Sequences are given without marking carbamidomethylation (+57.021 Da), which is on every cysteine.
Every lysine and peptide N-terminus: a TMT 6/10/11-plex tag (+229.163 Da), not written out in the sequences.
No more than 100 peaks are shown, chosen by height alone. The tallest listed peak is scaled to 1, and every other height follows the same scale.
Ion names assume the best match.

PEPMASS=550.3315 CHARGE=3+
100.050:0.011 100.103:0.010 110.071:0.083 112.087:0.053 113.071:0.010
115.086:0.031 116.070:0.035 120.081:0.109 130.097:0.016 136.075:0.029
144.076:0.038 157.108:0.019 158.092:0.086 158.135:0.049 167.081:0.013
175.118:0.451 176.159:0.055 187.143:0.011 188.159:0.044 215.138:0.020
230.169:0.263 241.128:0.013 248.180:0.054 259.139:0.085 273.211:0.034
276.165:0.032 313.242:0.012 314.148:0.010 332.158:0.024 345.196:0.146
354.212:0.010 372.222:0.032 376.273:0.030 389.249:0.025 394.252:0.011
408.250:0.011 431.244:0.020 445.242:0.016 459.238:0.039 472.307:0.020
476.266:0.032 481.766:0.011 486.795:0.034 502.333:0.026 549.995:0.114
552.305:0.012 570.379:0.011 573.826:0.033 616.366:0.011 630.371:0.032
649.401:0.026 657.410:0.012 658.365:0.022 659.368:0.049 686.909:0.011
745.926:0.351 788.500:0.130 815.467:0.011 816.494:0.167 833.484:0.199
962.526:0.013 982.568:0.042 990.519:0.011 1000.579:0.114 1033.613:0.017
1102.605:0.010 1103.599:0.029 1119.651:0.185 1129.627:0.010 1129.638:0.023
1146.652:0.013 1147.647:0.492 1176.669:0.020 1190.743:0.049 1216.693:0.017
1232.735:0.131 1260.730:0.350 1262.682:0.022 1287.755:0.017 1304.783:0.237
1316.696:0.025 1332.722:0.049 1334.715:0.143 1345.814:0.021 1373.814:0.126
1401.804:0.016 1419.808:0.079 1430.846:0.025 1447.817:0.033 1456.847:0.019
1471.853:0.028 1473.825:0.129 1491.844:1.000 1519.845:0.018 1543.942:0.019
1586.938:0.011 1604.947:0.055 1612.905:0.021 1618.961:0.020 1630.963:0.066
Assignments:
mz,ion
175.118,y1 +R
276.165,y2 +T
389.249,y3 +L
502.333,y4 +I
649.401,y5 +F
833.484,y7 +PS
1190.743,y8 +K
1304.783,y9 +N
345.196,b1 +D
459.238,b2 +N
816.494,b3 +K
1000.579,b5 +PS
1147.647,b6 +F
1260.730,b7 +I
1373.814,b8 +L
157.108,y1-H2O
158.092,y1-NH3
259.139,y2-NH3
372.222,y3-NH3
815.467,y7-H2O
1287.755,y9-NH3
982.568,b5-H2O
1129.638,b6-H2O
1456.847,b9-H2O
431.244,a2
788.500,a3
1119.651,a6
1232.735,a7
1345.814,a8
187.143,internal LT-CO
215.138,internal LT
314.148,internal PSF-H2O
332.158,internal PSF
445.242,internal PSFI
472.307,internal NK
112.087,Imm-R-NH3
120.081,Imm-F
230.169,tag ion
Best match: DNKPSFILTR
Chance of being right: 99%
Modifications: only the fixed ones | Molecular formula: C69[13C]8H127N17[15N]2O20 | Calculated mass: 1647.9714 Da | Precursor error: +0.8 ppm | Share of listed intensity explained: 54% | From protein: Periodic tryptophan protein 1 homolog (NEMVEDRAFT_v1g109727, A7S9B1) | Residues: 403-412 | Neutral mass: 1647.973 Da

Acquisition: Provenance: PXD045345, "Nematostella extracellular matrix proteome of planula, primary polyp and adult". The sample was obtained from Nematostella vectensis. Recorded for this sample: material: decellularized mesoglea (extracellular matrix). Proteins were cut into peptides with trypsin. The measurements were made on Q Exactive.